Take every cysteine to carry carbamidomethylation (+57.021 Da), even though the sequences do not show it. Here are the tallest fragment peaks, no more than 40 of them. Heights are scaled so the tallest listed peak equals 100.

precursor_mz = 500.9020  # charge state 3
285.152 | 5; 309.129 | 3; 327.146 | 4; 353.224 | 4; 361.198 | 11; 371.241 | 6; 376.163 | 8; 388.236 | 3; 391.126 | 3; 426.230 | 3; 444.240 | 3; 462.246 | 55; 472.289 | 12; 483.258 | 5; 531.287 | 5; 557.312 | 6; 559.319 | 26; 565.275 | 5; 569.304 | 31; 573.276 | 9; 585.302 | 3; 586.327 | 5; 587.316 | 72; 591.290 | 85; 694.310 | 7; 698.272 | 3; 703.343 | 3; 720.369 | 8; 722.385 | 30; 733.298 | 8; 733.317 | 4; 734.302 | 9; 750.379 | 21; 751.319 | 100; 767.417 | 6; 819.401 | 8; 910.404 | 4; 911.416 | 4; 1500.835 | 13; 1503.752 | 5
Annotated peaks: 361.198 -> y2 +WR, 462.246 -> y3 +T, 591.290 -> y4 +E, 751.319 -> y5 +C, 376.163 -> y5 2+, 371.241 -> b3 +RLT, 587.316 -> b5 +ES, 750.379 -> b6 +Y, 910.404 -> b7 +C, 444.240 -> y3-H2O, 573.276 -> y4-H2O, 483.258 -> b4-NH3, 569.304 -> b5-H2O, 285.152 -> b5-H2O 2+, 559.319 -> a5, 722.385 -> a6, 391.126 -> internal CET
Ranked matches:
* RLTESYCETWR (confidence 99%)
PTMs: only the fixed ones
Matched intensity: 78%
Bond coverage: 6 of 10
Protein match: Collagen alpha-1(XVIII) chain (COL18A1, P39060)
Taxon: Homo sapiens
Observed mass: 1499.684 Da

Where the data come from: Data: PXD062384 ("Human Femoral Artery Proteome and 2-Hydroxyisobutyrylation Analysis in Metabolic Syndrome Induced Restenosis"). Species: Homo sapiens. The peptides come from proteins digested with trypsin. The spectra were recorded on timsTOF Pro. Fragments with a clear isotope pattern were recalculated as singly charged ions.